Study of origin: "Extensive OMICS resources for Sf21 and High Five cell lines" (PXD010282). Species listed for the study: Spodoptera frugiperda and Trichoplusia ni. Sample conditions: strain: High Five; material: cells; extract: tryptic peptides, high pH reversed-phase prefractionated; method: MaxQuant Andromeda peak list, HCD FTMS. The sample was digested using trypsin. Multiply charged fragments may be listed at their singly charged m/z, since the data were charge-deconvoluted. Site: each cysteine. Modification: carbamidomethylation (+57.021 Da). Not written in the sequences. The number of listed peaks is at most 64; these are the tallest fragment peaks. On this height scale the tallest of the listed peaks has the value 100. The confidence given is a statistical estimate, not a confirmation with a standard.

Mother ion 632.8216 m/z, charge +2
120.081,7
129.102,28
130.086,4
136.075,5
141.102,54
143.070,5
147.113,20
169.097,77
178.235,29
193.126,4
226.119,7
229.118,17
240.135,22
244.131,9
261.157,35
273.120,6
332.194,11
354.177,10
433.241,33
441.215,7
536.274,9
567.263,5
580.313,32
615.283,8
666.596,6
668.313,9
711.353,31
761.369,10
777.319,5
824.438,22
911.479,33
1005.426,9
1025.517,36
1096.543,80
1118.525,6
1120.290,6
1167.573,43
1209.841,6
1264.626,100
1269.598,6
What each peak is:
| m/z | ion |
|---|---|
| 120.08 | imm(F) |
| 129.10 | y1-H2O |
| 130.09 | y1-NH3 |
| 141.10 | a2 |
| 147.11 | y1 |
| 169.10 | b2 |
| 240.14 | b3 |
| 244.13 | y2-NH3 |
| 261.16 | y2 |
| 273.12 | internal ANS |
| 332.19 | y3 |
| 354.18 | b4 |
| 433.24 | y4 |
| 441.22 | b5 |
| 536.27 | b6-H2O |
| 580.31 | y5 |
| 668.31 | b7-NH3 |
| 711.35 | y6 |
| 824.44 | y7 |
| 911.48 | y8 |
| 1025.52 | y9 |
| 1096.54 | y10 |
| 1118.53 | b11 |
| 1167.57 | y11 |
Likeliest peptide: PAANSLMFTANK
Est. probability: 99%
Mass error: +0.4 ppm
Intensity explained: 73%
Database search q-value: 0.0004
Neutral mass: 1263.629 Da
Residues the ladder does not order: none